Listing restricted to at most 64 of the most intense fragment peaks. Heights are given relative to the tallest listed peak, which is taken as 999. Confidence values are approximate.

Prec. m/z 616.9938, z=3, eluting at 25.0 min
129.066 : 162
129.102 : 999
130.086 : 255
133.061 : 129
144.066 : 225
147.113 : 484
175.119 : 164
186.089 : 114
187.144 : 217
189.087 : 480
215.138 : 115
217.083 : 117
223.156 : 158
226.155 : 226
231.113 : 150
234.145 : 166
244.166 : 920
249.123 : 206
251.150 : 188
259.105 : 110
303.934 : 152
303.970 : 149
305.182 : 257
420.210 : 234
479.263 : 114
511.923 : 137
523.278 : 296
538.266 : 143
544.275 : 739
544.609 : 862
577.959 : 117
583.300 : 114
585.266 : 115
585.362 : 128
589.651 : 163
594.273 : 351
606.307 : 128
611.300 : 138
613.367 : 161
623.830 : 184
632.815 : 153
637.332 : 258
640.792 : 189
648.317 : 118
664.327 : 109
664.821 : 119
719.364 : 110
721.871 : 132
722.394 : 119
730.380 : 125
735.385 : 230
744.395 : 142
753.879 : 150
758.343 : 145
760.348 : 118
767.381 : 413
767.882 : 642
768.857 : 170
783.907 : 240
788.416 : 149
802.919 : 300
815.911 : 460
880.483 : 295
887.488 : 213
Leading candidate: LTM[+15.9949]KNDHISAHLEVPK (confidence 90%)
Modifications: oxidation on M3; Error: +1.7 ppm; Share of listed intensity explained: 29%; From protein: Titin (Ttn, A2ASS6); Position in protein: 16222-16237; Taxon: Mus musculus; Residues the ladder does not order: L1-T2, K4-I8, S9-H11, L12-E13
Ions assigned:
129.066 : 162 = n/a
129.102 : 999 = y1-H2O
130.086 : 255 = y1-NH3
133.061 : 129 = n/a
144.066 : 225 = n/a
147.113 : 484 = y1
175.119 : 164 = n/a
186.089 : 114 = n/a
187.144 : 217 = a2
189.087 : 480 = n/a
215.138 : 115 = b2
217.083 : 117 = n/a
223.156 : 158 = n/a
226.155 : 226 = y2-H2O
231.113 : 150 = n/a
234.145 : 166 = n/a
244.166 : 920 = y2
249.123 : 206 = n/a
251.150 : 188 = n/a
259.105 : 110 = n/a
303.934 : 152 = n/a
303.970 : 149 = n/a
305.182 : 257 = n/a
420.210 : 234 = n/a
479.263 : 114 = internal-HLEV
511.923 : 137 = n/a
523.278 : 296 = n/a
538.266 : 143 = n/a
544.275 : 739 = n/a
544.609 : 862 = n/a
577.959 : 117 = n/a
583.300 : 114 = n/a
585.266 : 115 = n/a
585.362 : 128 = y5
589.651 : 163 = n/a
594.273 : 351 = n/a
606.307 : 128 = n/a
611.300 : 138 = n/a
613.367 : 161 = n/a
623.830 : 184 = n/a
632.815 : 153 = b11++
637.332 : 258 = n/a
640.792 : 189 = n/a
648.317 : 118 = n/a
664.327 : 109 = n/a
664.821 : 119 = n/a
719.364 : 110 = n/a
721.871 : 132 = n/a
722.394 : 119 = n/a
730.380 : 125 = n/a
735.385 : 230 = y13-H2O++
744.395 : 142 = y13++
753.879 : 150 = b13++
758.343 : 145 = n/a
760.348 : 118 = n/a
767.381 : 413 = n/a
767.882 : 642 = n/a
768.857 : 170 = n/a
783.907 : 240 = n/a
788.416 : 149 = n/a
802.919 : 300 = n/a
815.911 : 460 = n/a
880.483 : 295 = y8
887.488 : 213 = n/a

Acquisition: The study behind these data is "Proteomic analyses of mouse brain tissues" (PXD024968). Species: Mus musculus. Digestion protease: trypsin. Measured on Q Exactive HF (HCD).